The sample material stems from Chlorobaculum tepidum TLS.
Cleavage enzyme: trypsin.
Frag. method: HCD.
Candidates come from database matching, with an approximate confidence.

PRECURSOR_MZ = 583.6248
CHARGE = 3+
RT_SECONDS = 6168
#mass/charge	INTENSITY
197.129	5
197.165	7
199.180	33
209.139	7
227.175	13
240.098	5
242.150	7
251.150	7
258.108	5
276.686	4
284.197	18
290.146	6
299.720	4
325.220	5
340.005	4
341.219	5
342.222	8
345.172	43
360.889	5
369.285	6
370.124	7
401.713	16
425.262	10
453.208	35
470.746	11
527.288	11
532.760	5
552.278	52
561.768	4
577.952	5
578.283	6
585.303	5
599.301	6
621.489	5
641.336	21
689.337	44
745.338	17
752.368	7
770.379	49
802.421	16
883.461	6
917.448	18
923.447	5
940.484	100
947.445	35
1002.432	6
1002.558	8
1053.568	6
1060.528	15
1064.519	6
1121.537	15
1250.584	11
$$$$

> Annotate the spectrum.
290.146 -> y2 | 453.208 -> y3 | 552.278 -> y4 | 689.337 -> y5 | 345.172 -> y5^2+ | 802.421 -> y6 | 401.713 -> y6^2+ | 917.448 -> y7 | 1064.519 -> y8 | 532.760 -> y8^2+ | 1121.537 -> y9 | 1250.584 -> y10 | 947.445 -> b8 | 1060.528 -> b9 | 599.301 -> b10^2+ | 745.338 -> y12-H2O^2+ | 577.952 -> parent-NH3^3+ | 240.098 -> int QE-H2O | 242.150 -> int LQ | 251.150 -> int IH | 258.108 -> int QE | 578.283 -> parent-NH3^3+ isotope

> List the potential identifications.
KLQEEGFDIHVYDR (0.99)

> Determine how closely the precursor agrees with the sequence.
The expected m/z is 583.6249, making the error -0.2 ppm.

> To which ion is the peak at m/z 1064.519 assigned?
The peak at m/z 1064.519 is y8: the last 8 residues (FDIHVYDR), charge 1+.

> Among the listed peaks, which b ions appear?
b8, b9 and b10.